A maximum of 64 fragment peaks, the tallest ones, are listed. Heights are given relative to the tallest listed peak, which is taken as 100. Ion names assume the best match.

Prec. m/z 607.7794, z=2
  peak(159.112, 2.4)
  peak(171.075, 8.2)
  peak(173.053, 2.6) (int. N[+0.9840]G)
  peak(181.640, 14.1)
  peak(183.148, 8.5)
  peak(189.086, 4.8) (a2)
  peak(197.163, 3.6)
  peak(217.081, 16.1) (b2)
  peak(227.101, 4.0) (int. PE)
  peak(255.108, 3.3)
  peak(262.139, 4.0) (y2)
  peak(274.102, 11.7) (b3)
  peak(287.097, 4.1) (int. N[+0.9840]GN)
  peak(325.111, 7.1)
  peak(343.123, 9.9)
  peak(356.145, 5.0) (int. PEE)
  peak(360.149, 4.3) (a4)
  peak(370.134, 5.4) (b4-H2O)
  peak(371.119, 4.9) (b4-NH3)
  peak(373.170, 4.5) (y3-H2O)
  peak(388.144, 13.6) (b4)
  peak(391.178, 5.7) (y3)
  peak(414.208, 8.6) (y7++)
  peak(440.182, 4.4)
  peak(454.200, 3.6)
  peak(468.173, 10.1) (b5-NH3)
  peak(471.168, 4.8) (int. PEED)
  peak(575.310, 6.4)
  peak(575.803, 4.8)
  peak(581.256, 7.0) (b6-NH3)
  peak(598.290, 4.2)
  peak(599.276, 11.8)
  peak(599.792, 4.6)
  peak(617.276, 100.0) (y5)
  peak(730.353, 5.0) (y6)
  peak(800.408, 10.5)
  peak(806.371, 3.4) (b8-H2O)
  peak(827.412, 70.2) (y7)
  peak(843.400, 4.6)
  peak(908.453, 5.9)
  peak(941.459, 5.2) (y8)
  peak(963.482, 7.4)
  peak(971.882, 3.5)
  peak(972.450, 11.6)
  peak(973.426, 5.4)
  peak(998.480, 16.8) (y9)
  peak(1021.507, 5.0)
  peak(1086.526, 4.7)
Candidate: TN[+0.9840]GNPIPEEDK (very strong)
Modifications: deamidation on N2
Molecular formula: C50H79N13O22
Precursor error: -1.7 ppm
Intensity explained: 67%
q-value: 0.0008

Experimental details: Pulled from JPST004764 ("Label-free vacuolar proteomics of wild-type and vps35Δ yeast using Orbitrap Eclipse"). Taxonomy: Saccharomyces cerevisiae. The sample: strain: BY4741; material: isolated vacuoles; genotype: vps35 deletion; time: stationary phase. Protein digestion was performed with trypsin. The peptide ions were fragmented by HCD; the mass spectrometer was Orbitrap Eclipse.